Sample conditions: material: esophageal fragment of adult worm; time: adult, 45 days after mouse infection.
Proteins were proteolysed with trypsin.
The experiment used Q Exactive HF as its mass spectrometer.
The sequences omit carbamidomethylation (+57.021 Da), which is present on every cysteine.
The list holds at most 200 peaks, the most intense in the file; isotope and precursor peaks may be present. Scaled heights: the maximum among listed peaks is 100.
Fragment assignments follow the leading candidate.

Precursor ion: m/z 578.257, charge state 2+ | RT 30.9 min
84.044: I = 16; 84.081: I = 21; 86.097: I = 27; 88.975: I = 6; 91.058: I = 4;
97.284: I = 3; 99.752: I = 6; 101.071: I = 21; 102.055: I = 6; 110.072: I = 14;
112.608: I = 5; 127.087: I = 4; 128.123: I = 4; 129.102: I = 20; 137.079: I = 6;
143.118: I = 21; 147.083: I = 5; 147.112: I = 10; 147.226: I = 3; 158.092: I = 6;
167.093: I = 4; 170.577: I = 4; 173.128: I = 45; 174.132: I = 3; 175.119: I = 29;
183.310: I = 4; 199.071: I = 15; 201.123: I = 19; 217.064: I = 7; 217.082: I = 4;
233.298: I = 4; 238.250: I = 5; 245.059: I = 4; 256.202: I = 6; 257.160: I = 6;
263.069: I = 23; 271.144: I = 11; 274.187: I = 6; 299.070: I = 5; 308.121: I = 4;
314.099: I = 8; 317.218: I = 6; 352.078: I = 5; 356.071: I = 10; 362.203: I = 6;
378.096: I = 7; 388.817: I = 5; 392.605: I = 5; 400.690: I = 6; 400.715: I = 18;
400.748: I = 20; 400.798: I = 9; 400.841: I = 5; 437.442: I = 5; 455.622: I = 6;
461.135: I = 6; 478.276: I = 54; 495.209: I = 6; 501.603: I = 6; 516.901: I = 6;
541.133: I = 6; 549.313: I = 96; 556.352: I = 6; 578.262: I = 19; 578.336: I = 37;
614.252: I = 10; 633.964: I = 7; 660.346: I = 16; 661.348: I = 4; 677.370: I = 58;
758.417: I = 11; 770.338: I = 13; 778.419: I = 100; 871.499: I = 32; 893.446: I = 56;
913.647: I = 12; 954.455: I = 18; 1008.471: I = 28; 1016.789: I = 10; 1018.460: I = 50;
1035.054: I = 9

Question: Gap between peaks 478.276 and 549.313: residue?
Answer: Spacing 71.037 -> alanine (A), residue mass 71.037.

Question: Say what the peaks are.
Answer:
Imm-Q-NH3 84.044
Imm-Q 101.071
y1-NH3+ 158.092
y1+ 175.119
b2-CH4SO+ 199.071
int DT 217.082
b2-H2O+ 245.059
y2-NH3+ 257.160
b2+ 263.069
y2+ 274.187
b3-CH4SO+ 314.099
b3+ 378.096
b4-H2O+ 461.135
y4+ 478.276
y5+ 549.313
y6-NH3+ 660.346
y6-NH3+ iso1 661.348
y6+ 677.370
y7+ 778.419
y8+ 893.446
y9+ 1008.471

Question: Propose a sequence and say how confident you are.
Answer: M[Oxidation]DDTQAGFVR [99%]

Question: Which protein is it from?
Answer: Galectin domain-containing protein (A0A3Q0KNB5), residues 170 to 179 (other genes whose proteins hold it: 1).

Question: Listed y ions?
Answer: y1, y2, y4, y5, y6, y7, y8 and y9.

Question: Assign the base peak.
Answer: m/z 778.419 = y7+; the last 7 residues (TQAGFVR), charge 1+.